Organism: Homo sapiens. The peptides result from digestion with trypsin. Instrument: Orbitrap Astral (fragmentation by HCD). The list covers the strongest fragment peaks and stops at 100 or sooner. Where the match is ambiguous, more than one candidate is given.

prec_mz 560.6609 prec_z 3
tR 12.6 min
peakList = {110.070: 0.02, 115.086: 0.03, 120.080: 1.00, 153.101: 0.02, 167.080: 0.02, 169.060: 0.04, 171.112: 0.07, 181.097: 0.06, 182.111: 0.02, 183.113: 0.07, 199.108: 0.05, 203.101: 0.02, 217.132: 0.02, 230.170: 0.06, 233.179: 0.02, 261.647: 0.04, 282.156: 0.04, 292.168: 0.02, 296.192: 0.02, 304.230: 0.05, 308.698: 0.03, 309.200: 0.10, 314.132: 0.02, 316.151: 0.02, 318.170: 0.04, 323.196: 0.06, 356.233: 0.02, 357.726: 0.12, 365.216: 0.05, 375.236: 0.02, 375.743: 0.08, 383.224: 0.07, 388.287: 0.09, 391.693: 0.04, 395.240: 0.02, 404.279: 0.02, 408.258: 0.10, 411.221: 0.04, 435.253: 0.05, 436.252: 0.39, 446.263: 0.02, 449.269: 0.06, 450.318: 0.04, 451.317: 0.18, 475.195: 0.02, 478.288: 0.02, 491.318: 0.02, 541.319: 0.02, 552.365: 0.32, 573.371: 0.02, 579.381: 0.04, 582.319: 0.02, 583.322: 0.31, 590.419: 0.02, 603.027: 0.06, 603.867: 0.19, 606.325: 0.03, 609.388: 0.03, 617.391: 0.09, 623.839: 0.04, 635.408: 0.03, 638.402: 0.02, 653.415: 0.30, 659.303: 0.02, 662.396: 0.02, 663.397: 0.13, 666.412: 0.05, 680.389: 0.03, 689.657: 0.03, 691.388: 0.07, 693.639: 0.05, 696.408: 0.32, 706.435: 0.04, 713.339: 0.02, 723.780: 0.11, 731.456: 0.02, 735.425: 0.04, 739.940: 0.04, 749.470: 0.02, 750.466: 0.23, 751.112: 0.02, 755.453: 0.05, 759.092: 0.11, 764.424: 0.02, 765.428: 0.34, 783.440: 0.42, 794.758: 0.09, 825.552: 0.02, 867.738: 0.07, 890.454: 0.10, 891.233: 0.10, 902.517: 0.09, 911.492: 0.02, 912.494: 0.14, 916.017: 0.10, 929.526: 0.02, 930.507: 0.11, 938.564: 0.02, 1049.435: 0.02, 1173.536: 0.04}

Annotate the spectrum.
y1 +K[TMTpro] = 451.32; y2 +T = 552.37; y3 +T = 653.42; y4 +P = 750.47; y4(2+) = 375.74; y5(2+) +F = 449.27; b1 +[TMTpro]-M = 436.25; b2 +F = 583.32; b3 +L = 696.41; b4 +S = 783.44; b5 +F = 930.51; y3-H2O = 635.41; b4-H2O = 765.43; b5-H2O = 912.49; a1 = 408.26; a5 = 902.52; internal-PT-CO = 171.11; internal-PT-H2O = 181.10; internal-PT = 199.11; internal-TT = 203.10; immonium F = 120.08

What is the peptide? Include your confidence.
1. [TMTpro]-MFLSFPTTK[TMTpro] (confident, 99%)

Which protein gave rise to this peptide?
Hemoglobin subunit alpha (HBA1, P69905), residues 33 to 41 (shared; other genes: 1).

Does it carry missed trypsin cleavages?
No site was missed.

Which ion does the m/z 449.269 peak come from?
That peak, m/z 449.269, is y5(2+): the last 5 residues (FPTTK), charge 2+.